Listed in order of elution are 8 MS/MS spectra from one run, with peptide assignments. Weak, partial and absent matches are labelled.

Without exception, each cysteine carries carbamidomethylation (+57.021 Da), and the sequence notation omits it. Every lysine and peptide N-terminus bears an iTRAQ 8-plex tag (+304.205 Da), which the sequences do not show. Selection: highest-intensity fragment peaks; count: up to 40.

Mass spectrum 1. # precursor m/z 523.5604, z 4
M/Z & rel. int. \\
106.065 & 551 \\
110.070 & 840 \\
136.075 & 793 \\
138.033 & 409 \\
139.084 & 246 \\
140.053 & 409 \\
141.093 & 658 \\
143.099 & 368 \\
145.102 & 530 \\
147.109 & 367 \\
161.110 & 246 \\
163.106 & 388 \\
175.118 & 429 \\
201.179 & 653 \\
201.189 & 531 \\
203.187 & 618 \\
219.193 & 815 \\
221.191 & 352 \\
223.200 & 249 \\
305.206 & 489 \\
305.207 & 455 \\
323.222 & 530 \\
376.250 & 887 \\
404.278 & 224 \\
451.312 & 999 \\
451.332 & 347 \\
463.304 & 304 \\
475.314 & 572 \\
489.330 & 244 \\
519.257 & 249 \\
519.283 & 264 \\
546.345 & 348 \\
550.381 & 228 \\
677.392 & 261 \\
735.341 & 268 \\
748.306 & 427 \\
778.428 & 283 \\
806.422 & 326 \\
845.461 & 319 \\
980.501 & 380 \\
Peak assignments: nothing assigned
Top hit: no reliable match

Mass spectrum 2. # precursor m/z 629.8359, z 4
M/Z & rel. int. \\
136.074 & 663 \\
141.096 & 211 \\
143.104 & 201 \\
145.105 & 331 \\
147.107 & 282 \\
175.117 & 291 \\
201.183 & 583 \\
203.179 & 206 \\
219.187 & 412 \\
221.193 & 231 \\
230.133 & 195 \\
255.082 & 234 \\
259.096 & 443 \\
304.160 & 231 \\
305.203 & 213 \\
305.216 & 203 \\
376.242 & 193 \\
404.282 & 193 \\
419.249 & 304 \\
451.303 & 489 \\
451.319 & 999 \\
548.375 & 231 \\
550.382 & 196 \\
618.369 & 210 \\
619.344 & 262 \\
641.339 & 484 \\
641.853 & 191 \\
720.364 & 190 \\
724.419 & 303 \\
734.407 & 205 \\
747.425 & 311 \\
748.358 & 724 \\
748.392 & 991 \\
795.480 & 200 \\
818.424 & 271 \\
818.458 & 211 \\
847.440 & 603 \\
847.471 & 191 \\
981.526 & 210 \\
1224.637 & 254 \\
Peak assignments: nothing assigned
Top hit: unassigned

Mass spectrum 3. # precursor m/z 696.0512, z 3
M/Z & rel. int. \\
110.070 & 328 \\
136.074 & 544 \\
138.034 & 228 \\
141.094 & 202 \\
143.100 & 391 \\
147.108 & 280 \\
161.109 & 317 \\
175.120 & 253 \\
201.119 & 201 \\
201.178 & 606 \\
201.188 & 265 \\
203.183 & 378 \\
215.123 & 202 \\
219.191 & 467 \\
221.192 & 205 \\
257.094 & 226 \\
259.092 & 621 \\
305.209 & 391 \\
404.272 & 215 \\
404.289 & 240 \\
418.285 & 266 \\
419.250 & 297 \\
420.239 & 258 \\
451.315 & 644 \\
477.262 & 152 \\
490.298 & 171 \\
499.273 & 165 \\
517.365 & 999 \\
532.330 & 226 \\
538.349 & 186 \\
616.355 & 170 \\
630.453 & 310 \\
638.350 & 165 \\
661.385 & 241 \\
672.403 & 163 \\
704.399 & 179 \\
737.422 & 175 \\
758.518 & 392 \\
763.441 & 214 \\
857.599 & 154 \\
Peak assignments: nothing assigned
Top hit: unassigned

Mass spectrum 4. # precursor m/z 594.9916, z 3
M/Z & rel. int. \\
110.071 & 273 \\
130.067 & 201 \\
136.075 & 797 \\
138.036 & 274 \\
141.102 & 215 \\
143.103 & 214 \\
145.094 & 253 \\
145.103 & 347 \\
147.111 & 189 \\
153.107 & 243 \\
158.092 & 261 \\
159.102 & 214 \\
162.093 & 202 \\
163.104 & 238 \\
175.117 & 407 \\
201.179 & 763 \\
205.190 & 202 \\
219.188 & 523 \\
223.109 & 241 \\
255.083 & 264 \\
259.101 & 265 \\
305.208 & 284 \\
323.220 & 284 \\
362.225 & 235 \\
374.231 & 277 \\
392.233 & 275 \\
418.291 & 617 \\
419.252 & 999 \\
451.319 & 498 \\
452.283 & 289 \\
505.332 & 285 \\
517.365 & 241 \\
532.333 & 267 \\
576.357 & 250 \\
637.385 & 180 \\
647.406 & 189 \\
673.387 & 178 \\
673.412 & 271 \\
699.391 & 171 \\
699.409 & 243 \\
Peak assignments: nothing assigned
Top hit: no peptide assigned

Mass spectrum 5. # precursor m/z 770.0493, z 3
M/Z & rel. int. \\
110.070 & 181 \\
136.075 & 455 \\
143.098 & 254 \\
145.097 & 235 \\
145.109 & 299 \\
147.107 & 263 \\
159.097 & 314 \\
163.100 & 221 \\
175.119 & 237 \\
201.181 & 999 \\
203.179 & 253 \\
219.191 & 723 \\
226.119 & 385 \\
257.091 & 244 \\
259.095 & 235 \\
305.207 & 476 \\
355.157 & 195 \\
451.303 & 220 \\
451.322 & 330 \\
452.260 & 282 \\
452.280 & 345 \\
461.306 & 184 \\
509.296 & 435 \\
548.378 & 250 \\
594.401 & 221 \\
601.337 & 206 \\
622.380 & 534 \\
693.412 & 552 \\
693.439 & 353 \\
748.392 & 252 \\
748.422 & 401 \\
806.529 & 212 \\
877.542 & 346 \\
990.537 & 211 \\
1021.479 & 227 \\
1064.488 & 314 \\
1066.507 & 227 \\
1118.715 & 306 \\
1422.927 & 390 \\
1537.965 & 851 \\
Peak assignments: nothing assigned
Top hit: no confident match

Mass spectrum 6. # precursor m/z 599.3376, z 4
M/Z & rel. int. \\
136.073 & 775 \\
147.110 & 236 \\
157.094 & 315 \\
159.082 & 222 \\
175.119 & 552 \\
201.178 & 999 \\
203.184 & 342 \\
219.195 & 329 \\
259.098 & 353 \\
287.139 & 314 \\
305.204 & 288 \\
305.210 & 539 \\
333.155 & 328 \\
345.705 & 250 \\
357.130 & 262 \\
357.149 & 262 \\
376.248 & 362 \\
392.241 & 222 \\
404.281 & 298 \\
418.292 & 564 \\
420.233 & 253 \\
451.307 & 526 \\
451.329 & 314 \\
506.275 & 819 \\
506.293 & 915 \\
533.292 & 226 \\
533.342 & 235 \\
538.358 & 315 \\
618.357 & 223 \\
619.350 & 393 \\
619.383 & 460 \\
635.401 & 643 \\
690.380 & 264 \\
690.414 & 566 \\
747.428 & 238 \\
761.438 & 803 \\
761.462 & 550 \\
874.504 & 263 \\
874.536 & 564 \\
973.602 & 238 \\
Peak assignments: {"y1 +R": 175.119, "b4": 690.414, "b5 +A": 761.438, "tag ion": 305.210}
Top hit: GLSQAQIGDMVSAQKPR
Estimated confidence: 0.40
Other contenders: LASNAAKGTNESPQIQR as its M+1 isotope [0.05]; another sequence or form [0.55]

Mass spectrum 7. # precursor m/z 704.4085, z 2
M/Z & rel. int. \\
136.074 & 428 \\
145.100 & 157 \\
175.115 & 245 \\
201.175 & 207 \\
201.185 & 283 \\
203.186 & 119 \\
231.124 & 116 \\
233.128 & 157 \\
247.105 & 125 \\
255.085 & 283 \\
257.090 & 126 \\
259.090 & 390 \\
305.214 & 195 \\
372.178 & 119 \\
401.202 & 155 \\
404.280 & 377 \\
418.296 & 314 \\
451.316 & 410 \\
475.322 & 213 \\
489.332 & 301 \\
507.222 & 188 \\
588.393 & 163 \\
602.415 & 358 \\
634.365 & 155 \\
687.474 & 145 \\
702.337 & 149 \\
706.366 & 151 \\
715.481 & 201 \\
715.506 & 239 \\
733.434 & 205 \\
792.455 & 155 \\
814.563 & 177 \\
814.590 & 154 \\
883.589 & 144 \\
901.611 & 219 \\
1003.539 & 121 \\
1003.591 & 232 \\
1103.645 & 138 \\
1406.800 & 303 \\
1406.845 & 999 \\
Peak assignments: {"y2 +NN": 247.105, "y4 +PY": 507.222, "b1 +I": 418.296, "b2 +A": 489.332, "b3 +L": 602.415, "b4 +L": 715.506, "b5 +V": 814.563, "b6 +S": 901.611, "b6-18": 883.589, "imm Y": 136.074, "tag ion": 305.214}
Top hit: IALLVSPYNN
Estimated confidence: 0.90
Elemental formula: C58[13C]7H106N15[15N]O18; Calculated mass: 1406.8076 Da; Error: -3.7 ppm; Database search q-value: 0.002

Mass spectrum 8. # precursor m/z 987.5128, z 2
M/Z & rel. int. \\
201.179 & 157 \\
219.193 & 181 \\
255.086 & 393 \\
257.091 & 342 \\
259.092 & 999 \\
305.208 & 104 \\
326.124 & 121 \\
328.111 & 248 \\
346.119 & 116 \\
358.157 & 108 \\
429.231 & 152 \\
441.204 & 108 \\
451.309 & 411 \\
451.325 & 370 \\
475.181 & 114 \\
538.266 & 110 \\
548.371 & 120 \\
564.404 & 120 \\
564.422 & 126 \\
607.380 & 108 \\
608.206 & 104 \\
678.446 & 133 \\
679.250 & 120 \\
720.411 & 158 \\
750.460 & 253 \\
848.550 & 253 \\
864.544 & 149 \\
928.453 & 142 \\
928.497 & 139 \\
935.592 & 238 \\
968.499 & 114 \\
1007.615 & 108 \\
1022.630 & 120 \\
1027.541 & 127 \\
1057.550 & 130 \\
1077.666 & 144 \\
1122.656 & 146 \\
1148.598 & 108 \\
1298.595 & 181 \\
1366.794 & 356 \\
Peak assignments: nothing assigned
Top hit: no peptide assigned

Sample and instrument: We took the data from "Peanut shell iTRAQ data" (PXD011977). organism=Arachis hypogaea. The sample: run type: fraction series; material: shell; extract: high-pH reversed-phase peptide fraction; itraq channels: mixed treatment conditions. The protease used was trypsin. Analysis was carried out on TripleTOF 5600.